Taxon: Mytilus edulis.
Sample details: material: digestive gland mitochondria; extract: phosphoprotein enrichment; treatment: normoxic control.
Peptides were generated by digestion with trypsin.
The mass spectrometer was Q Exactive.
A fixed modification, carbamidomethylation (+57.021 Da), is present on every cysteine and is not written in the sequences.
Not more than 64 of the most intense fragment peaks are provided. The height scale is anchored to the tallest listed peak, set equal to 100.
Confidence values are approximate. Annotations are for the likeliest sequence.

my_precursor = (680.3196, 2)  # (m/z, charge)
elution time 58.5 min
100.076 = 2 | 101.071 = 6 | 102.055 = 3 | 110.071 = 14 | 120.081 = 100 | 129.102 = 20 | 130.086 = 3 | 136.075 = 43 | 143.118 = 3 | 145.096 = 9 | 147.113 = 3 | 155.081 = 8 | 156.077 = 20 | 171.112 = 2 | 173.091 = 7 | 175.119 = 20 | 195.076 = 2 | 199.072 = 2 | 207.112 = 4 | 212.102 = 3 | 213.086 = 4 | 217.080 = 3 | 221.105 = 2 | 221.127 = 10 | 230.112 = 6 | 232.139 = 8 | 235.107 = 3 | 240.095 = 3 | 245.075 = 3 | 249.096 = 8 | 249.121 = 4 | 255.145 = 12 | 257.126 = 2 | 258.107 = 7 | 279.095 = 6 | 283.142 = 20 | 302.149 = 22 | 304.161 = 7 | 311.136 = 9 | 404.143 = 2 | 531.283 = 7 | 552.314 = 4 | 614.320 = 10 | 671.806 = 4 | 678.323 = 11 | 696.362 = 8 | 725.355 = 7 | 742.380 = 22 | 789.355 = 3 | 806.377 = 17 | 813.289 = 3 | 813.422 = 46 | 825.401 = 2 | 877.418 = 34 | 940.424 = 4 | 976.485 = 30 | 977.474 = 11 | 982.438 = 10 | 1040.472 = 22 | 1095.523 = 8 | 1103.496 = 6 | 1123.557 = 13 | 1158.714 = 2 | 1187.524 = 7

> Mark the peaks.
175.12,y_1
304.16,y_2
531.28,y_4
678.32,y_5
806.38,y_6
877.42,y_7
1040.47,y_8
173.09,b_2
614.32,y_5-CH4SO
742.38,y_6-CH4SO
789.36,y_6-NH3
813.42,y_7-CH4SO
976.49,y_8-CH4SO
1123.56,y_9-CH4SO
155.08,b_2-H2O
302.15,b_3-H2O
145.10,a_2
671.81,parent-NH3²⁺
207.11,int. YA-CO
221.13,int. TF-CO
235.11,int. YA
249.12,int. TF
283.14,int. FY-CO
311.14,int. FY
101.07,Imm-Q
102.06,Imm-E
120.08,Imm-F
136.08,Imm-Y

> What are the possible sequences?
- ATFYAQM[+15.9949]NLER (99%)